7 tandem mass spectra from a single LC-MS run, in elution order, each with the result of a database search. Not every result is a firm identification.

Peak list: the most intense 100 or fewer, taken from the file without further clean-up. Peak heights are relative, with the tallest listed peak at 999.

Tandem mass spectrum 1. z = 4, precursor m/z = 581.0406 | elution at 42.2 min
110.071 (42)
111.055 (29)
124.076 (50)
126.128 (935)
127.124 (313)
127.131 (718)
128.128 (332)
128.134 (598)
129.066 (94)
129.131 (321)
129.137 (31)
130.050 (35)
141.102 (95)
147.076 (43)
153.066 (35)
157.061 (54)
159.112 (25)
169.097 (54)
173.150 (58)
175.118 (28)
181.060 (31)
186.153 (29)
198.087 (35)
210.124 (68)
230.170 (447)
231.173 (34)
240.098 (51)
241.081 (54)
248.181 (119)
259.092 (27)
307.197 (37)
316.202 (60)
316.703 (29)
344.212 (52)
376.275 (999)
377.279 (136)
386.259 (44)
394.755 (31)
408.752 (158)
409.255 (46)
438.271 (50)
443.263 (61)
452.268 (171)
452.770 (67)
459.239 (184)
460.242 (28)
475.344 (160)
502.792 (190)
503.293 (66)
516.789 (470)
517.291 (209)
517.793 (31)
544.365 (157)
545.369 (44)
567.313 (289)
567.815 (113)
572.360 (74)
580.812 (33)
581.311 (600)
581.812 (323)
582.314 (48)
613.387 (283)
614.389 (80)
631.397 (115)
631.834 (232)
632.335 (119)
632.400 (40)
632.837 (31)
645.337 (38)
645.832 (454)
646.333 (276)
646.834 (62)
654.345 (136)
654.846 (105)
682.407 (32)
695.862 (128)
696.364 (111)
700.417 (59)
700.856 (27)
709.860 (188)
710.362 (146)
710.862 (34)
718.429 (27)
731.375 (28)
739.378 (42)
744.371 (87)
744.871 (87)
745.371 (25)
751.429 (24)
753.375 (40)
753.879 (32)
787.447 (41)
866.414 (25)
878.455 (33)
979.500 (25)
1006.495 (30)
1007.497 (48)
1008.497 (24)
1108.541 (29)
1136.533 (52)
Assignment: (+229.16)-NDK(+229.16)SEEEQSSSS(+79.97)VK(+229.16)
Posterior probability: 80%
Close rivals: (+229.16)-NDK(+229.16)SEEEQSSS(+79.97)SVK(+229.16) (20%)
Explained peaks (top candidate):
- y1, 376.275
- y2, 475.344
- b1, 344.212
- b2, 459.239
- b3^2, 408.752
- b4^2, 452.268
- b5^2, 516.789
- b7^2, 645.832
- b8^2, 709.860
- b9^2, 753.375
- y3-98, 544.365
- y4-98, 631.397
- y4-98^2, 316.202
- y5-98, 718.429
- b4-18^2, 443.263
- b8-18^2, 700.856
- b9-18^2, 744.371
- b9-17^2, 744.871
- int. EE-18, 241.081
- int. EE, 259.092
- whole tag, 230.170
- reporter, 126.128
- reporter, 127.124
- reporter, 127.131
- reporter, 128.128
- reporter, 128.134
- reporter, 129.131
- reporter, 129.137
- whole tag isotope, 231.173
- y4-98^2 isotope, 316.703
- y1 isotope, 377.279
- b3^2 isotope, 409.255
- b4^2 isotope, 452.770
- b2 isotope, 460.242
- b5^2 isotope, 517.291
- b5^2 2nd isotope, 517.793
- y3-98 isotope, 545.369
- y4-98 isotope, 632.400
- b7^2 isotope, 646.333
- b7^2 2nd isotope, 646.834
- b8^2 isotope, 710.362
- b8^2 2nd isotope, 710.862
- b9-17^2 isotope, 745.371
- b9^2 isotope, 753.879

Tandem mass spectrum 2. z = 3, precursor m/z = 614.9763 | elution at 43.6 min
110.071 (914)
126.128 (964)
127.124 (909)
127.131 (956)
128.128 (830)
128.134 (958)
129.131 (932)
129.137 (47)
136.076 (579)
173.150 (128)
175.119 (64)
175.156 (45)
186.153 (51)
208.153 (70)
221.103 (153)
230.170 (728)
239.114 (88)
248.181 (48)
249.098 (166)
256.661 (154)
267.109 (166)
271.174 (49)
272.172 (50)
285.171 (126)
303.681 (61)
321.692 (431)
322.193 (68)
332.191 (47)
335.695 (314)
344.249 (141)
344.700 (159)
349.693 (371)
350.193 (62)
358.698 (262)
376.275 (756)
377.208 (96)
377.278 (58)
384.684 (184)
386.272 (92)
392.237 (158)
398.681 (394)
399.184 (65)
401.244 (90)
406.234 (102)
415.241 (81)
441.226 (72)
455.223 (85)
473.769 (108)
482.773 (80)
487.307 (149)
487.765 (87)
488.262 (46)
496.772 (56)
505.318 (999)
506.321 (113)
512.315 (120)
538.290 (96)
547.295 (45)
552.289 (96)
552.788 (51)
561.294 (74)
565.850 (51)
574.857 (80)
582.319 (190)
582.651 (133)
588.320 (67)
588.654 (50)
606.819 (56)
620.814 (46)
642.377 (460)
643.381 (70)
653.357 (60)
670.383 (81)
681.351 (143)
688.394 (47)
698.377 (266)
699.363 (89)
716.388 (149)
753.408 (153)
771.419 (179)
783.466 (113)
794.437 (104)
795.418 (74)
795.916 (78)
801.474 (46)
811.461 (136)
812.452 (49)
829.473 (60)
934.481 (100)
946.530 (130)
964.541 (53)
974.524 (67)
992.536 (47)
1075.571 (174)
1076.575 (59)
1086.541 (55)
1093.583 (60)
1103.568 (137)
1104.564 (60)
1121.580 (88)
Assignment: (+229.16)-RGS(+79.97)GELYEHEK(+229.16)
Posterior probability: 99%
Close rivals: nothing close
Explained peaks:
- y1, 376.275
- y2, 505.318
- y3, 642.377
- y3^2, 321.692
- y4, 771.419
- y5, 934.481
- b1, 386.272
- b5^2, 398.681
- b6^2, 455.223
- y2-18, 487.307
- y4-18, 753.408
- y4-18^2, 377.208
- b3-98, 512.315
- b3-98^2, 256.661
- b4-98^2, 285.171
- b5-98, 698.377
- b5-98^2, 349.693
- b6-98, 811.461
- b6-98^2, 406.234
- b7-98, 974.524
- b7-98^2, 487.765
- b8-98, 1103.568
- b8-98^2, 552.289
- b9-98^2, 620.814
- parent-98^3, 582.319
- int. EH-28, 239.114
- int. EH-18, 249.098
- int. EH, 267.109
- imm(H), 110.071
- imm(Y), 136.076
- whole tag, 230.170
- reporter, 126.128
- reporter, 127.124
- reporter, 127.131
- reporter, 128.128
- reporter, 128.134
- reporter, 129.131
- reporter, 129.137
- y3^2 isotope, 322.193
- b5-98^2 isotope, 350.193
- y1 isotope, 377.278
- b5^2 isotope, 399.184
- b7-98^2 isotope, 488.262
- y2 isotope, 506.321
- b8-98^2 isotope, 552.788
- parent-98^3 isotope, 582.651
- y3 isotope, 643.381
- b8-98 isotope, 1104.564

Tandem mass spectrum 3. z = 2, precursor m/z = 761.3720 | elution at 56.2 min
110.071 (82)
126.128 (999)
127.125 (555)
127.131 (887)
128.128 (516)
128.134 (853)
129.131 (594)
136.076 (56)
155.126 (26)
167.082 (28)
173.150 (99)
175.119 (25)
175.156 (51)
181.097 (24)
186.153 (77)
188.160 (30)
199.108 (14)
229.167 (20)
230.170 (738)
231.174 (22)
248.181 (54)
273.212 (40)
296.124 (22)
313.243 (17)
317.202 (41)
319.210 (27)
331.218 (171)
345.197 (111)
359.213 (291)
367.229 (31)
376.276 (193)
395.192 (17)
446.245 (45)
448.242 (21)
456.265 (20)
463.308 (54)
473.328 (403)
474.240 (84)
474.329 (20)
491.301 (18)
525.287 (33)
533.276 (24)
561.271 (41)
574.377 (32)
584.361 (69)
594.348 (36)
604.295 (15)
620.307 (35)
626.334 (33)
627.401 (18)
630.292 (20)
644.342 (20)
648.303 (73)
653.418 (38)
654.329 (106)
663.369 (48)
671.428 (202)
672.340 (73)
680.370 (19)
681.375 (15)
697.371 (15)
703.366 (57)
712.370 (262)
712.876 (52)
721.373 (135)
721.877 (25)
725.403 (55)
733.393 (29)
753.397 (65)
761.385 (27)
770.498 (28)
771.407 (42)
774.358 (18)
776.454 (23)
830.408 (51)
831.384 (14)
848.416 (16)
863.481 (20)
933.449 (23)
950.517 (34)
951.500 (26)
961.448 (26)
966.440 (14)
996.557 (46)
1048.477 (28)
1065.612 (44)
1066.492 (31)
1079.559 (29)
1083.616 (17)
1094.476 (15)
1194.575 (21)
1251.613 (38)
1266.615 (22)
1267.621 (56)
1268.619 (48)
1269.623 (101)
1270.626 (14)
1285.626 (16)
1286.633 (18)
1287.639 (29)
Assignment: (+229.16)-DESSLS(+79.97)MSK(+229.16)
Posterior probability: 90%
Close rivals: nothing close
Explained peaks:
- y1, 376.276
- y2, 463.308
- y3, 594.348
- b1, 345.197
- b2, 474.240
- b3, 561.271
- b4, 648.303
- y4-98, 663.369
- y5-98, 776.454
- y6-98, 863.481
- y7-98, 950.517
- y8-98, 1079.559
- b4-18, 630.292
- b6-98, 830.408
- a1, 317.202
- a2, 446.245
- a3, 533.276
- a4, 620.307
- whole tag, 230.170
- reporter, 126.128
- reporter, 127.125
- reporter, 127.131
- reporter, 128.128
- reporter, 128.134
- reporter, 129.131
- whole tag isotope, 231.174

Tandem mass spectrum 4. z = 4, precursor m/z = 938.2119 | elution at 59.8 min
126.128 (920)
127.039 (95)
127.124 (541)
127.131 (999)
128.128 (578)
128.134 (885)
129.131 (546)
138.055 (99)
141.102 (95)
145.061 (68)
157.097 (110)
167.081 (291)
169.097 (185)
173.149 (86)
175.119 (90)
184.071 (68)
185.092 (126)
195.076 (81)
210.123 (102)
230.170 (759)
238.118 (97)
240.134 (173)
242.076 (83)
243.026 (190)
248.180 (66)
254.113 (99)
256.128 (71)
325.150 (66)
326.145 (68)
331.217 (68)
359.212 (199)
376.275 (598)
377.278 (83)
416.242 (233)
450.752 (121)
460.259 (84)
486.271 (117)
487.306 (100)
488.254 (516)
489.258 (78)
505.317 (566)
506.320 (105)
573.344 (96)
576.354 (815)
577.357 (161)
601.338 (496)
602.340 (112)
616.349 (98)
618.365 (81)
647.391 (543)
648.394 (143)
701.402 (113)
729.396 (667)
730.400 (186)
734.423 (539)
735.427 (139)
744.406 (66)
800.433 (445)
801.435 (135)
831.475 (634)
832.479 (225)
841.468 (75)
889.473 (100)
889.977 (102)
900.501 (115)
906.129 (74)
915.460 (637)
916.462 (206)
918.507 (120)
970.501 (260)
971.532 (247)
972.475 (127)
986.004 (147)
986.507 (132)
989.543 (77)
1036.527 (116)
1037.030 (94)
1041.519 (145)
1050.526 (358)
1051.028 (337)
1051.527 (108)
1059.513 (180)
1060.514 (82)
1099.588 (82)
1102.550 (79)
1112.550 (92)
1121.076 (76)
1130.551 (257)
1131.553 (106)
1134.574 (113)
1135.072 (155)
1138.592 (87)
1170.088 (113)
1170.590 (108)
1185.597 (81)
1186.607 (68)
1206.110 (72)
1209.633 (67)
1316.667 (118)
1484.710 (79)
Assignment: (+229.16)-EELQANGSAPAADK(+229.16)EEPAAAGSGAAS(+79.97)PSAAEK(+229.16)
Posterior probability: 80%
Close rivals: (+229.16)-EELQANGS(+79.97)APAADK(+229.16)EEPAAAGSGAASPSAAEK(+229.16) (10%)
Explained peaks (top candidate):
- y1, 376.275
- y2, 505.317
- y3, 576.354
- y4, 647.391
- y5, 734.423
- y6, 831.475
- y6^2, 416.242
- b1, 359.212
- b2, 488.254
- b3, 601.338
- b4, 729.396
- b5, 800.433
- y2-18, 487.306
- y7-98, 900.501
- y7-98^2, 450.752
- y8-98, 971.532
- y8-98^2, 486.271
- y10-98, 1099.588
- b9-17, 1112.550
- a1, 331.217
- a2, 460.259
- a3, 573.344
- a4, 701.402
- int. AP-28, 141.102
- int. GS, 145.061
- int. PS-28, 157.097
- int. PS-18, 167.081
- int. AP, 169.097
- int. PS, 185.092
- int. SAP-18, 238.118
- int. APA, 240.134
- int. SAP, 256.128
- int. K(+229.16)EE, 616.349
- whole tag, 230.170
- reporter, 126.128
- reporter, 127.124
- reporter, 127.131
- reporter, 128.128
- reporter, 128.134
- reporter, 129.131
- y1 isotope, 377.278
- b2 isotope, 489.258
- y2 isotope, 506.320
- y3 isotope, 577.357
- b3 isotope, 602.340
- y4 isotope, 648.394
- b4 isotope, 730.400
- y5 isotope, 735.427
- b5 isotope, 801.435
- y6 isotope, 832.479

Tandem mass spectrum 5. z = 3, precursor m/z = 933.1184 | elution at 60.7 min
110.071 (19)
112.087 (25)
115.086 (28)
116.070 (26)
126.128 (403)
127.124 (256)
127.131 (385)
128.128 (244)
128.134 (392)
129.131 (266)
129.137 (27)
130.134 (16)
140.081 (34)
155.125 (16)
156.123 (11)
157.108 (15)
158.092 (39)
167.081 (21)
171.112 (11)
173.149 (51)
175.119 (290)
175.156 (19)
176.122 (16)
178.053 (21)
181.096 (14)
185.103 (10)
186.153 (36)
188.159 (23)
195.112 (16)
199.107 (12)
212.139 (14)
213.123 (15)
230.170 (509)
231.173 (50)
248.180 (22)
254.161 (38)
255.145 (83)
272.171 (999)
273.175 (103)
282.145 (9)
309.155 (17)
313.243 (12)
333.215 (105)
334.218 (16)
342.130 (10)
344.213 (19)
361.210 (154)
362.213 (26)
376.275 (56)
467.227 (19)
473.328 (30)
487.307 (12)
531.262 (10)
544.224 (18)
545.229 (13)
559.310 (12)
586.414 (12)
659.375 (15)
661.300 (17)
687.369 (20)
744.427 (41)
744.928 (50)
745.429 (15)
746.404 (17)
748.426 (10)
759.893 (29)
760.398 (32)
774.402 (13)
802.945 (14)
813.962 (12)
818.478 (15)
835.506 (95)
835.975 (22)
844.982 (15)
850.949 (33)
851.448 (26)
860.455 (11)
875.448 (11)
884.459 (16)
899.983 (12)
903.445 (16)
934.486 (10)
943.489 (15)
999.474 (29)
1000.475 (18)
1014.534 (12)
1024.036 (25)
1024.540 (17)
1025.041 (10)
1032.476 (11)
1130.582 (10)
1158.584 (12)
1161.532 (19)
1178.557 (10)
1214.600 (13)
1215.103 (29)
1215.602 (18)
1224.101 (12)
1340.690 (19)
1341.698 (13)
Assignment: (+229.16)-MPTQSEEEK(+229.16)LS(+79.97)PSPTTEDPR
Posterior probability: 98%
Close rivals: nothing close
Explained peaks:
- y1, 175.119
- y2, 272.171
- y9, 999.474
- b1, 361.210
- b3, 559.310
- b4, 687.369
- b5, 774.402
- b6, 903.445
- b7, 1032.476
- b8, 1161.532
- b9^2, 759.893
- y1-18, 157.108
- y1-17, 158.092
- y2-18, 254.161
- y2-17, 255.145
- b11-98^2, 850.949
- b18-98^2, 1214.600
- a1, 333.215
- a4, 659.375
- a5, 746.404
- a6, 875.448
- int. PT-28, 171.112
- int. PT-18, 181.096
- int. PT, 199.107
- int. PSP, 282.145
- int. EDP, 342.130
- int. EK(+229.16), 487.307
- int. PTTED, 544.224
- imm(R-17), 112.087
- whole tag, 230.170
- reporter, 126.128
- reporter, 127.124
- reporter, 127.131
- reporter, 128.128
- reporter, 128.134
- reporter, 129.131
- reporter, 129.137
- reporter, 130.134
- y1 isotope, 176.122
- whole tag isotope, 231.173
- y2 isotope, 273.175
- a1 isotope, 334.218
- b1 isotope, 362.213
- int. PTTED isotope, 545.229
- b9^2 isotope, 760.398
- b11-98^2 isotope, 851.448
- y9 isotope, 1000.475
- b18-98^2 isotope, 1215.103
- b18-98^2 2nd isotope, 1215.602

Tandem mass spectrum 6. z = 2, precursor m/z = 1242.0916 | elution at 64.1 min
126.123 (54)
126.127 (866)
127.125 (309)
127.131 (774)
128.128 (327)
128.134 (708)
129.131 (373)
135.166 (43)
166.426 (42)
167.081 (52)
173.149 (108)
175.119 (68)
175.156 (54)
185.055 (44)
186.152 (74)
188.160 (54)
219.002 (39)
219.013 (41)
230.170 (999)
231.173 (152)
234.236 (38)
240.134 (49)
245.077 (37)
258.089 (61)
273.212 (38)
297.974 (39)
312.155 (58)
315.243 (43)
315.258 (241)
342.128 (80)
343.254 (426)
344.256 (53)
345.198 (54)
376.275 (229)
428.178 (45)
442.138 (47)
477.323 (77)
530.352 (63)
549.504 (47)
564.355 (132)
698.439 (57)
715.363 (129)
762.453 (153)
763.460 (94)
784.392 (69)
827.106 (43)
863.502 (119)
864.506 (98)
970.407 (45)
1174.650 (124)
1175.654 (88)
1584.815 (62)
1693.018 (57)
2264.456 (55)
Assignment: (+229.16)-IPC(+57.02)DS(+79.97)PQSDPVDTPTSTK(+229.16)
Posterior probability: 90%
Close rivals: (+229.16)-IPC(+57.02)DSPQS(+79.97)DPVDTPTSTK(+229.16) (10%)
Explained peaks (top candidate):
- y1, 376.275
- y2, 477.323
- y3, 564.355
- y5, 762.453
- y6, 863.502
- y9, 1174.650
- b1, 343.254
- b4, 715.363
- b5-98, 784.392
- a1, 315.258
- int. PC(+57.02), 258.089
- int. DPV, 312.155
- int. PQSD, 428.178
- whole tag, 230.170
- reporter, 126.123
- reporter, 126.127
- reporter, 127.125
- reporter, 127.131
- reporter, 128.128
- reporter, 128.134
- reporter, 129.131
- whole tag isotope, 231.173
- b1 isotope, 344.256
- y5 isotope, 763.460
- y6 isotope, 864.506
- y9 isotope, 1175.654

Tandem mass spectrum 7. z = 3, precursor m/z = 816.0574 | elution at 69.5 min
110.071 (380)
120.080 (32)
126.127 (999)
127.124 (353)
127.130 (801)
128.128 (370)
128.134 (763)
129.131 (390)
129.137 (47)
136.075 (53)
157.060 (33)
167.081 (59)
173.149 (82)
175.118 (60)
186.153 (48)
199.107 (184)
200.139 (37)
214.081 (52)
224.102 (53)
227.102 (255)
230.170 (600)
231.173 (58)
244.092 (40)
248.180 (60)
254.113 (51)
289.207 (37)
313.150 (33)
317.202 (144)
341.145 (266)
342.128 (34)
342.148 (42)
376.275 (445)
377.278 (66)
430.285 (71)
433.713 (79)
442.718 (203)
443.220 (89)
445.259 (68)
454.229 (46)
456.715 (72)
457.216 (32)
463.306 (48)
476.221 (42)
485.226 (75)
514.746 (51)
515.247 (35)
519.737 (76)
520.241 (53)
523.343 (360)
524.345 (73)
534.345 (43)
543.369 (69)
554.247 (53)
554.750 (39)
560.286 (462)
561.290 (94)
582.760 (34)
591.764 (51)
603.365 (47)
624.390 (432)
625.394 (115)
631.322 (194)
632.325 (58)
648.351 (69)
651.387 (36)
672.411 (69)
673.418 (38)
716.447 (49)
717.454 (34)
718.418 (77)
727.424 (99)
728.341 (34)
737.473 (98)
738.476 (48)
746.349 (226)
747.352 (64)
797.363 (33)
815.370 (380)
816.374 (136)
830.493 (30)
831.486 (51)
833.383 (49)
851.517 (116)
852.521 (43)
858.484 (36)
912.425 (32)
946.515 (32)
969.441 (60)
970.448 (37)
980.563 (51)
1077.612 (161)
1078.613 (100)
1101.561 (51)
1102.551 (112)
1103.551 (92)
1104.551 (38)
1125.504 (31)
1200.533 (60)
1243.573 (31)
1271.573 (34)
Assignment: (+229.16)-SQDADS(+79.97)PGSSGAPENLTFK(+229.16)
Posterior probability: 98%
Close rivals: nothing close
Explained peaks:
- y1, 376.275
- y2, 523.343
- y3, 624.390
- y4, 737.473
- y5, 851.517
- y6, 980.563
- y7, 1077.612
- b1, 317.202
- b2, 445.259
- b3, 560.286
- b4, 631.322
- b5, 746.349
- b5-18, 728.341
- b7-98, 912.425
- b8-98, 969.441
- b11-98, 1200.533
- b12-98, 1271.573
- a1, 289.207
- int. SGAP, 313.150
- int. PEN, 341.145
- int. PENL, 454.229
- imm(F), 120.080
- whole tag, 230.170
- reporter, 126.127
- reporter, 127.124
- reporter, 127.130
- reporter, 128.128
- reporter, 128.134
- reporter, 129.131
- reporter, 129.137
- whole tag isotope, 231.173
- int. PEN isotope, 342.148
- y1 isotope, 377.278
- y2 isotope, 524.345
- b3 isotope, 561.290
- y3 isotope, 625.394
- b4 isotope, 632.325
- y4 isotope, 738.476
- b5 isotope, 747.352
- y5 isotope, 852.521
- b8-98 isotope, 970.448
- y7 isotope, 1078.613

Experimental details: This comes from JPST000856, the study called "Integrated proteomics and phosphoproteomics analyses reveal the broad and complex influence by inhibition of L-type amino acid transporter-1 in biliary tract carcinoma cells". Source organism: Homo sapiens. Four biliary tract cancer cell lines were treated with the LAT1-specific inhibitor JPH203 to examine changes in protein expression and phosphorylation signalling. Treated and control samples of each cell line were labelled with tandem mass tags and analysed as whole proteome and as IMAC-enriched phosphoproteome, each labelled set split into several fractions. Sample details: strain: HuCCT1; material: biliary tract cancer cells; extract: IMAC phosphopeptide enrichment. Protein digestion was performed with trypsin. The peptides were measured on Q Exactive.